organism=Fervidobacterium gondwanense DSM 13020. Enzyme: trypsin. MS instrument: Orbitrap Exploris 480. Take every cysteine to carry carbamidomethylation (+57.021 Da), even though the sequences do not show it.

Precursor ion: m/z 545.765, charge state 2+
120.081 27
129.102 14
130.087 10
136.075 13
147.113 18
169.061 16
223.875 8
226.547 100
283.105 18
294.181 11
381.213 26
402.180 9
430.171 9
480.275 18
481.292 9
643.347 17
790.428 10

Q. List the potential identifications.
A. EGNFYVSFK 0.99

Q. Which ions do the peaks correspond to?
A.
* 147.11 = y1
* 294.18 = y2
* 381.21 = y3
* 480.28 = y4
* 643.35 = y5
* 129.10 = y1-H2O
* 130.09 = y1-NH3
* 169.06 = b2-H2O
* 283.11 = b3-H2O
* 430.17 = b4-H2O
* 120.08 = F immonium
* 136.08 = Y immonium

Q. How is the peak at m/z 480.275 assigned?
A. At m/z 480.275: y4, corresponding to the last 4 residues (VSFK), charge 1+.